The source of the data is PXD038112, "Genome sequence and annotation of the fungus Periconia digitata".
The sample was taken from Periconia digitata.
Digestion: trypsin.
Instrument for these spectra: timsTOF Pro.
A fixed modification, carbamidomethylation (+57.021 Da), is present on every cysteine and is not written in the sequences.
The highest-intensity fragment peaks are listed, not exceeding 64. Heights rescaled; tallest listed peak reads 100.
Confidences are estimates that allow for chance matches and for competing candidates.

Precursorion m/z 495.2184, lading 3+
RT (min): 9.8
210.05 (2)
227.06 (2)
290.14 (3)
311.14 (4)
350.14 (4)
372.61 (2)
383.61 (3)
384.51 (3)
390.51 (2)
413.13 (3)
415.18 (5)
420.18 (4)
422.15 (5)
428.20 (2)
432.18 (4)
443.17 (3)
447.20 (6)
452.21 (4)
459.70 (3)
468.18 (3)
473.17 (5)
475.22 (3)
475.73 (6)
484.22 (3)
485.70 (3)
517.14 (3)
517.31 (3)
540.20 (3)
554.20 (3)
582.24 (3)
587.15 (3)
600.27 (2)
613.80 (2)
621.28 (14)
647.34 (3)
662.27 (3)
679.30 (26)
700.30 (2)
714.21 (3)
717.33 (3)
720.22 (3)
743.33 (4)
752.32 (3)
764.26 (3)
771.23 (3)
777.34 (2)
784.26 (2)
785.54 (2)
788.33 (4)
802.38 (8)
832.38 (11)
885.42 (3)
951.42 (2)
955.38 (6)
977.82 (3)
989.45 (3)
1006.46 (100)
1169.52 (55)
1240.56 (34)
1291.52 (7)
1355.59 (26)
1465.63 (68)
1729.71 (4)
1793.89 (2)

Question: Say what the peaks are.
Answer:
mz,ion
290.14,y2 +DR
582.24,y4 +YE
679.30,y5 +P
475.22,y8^2 +GGR
1006.46,y9 +G
1169.52,y10 +Y
390.51,y10^3
1240.56,y11 +A
1355.59,y12 +D
662.27,y5-NH3
989.45,y9-NH3
788.33,b8-NH3
1291.52,b12-H2O

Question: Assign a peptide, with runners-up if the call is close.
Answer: QDAYGGGRPYEDR, 99%